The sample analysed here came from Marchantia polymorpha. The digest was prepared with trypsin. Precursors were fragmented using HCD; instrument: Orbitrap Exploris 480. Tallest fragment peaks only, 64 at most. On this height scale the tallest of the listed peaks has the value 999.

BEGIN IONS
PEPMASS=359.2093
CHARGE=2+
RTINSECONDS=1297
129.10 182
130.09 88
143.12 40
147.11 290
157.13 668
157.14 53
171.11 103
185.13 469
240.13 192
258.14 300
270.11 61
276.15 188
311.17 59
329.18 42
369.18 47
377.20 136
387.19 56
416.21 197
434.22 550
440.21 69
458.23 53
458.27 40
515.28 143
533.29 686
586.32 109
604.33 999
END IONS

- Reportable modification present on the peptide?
  Nope.

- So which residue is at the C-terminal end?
  K (lysine).

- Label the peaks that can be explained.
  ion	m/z
y1 +K	147.11
y2 +E	276.15
y3 +T	377.20
y4 +G	434.22
y5 +V	533.29
y6 +A	604.33
b2 +IA	185.13
y1-18	129.10
y1-17	130.09
y2-18	258.14
y4-18	416.21
y5-18	515.28
y6-18	586.32
a2	157.13
internal AV-28	143.12
internal AV	171.11
internal AVGT	329.18
internal VGTE	387.19

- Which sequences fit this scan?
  {"IAVGTEK": "very high"}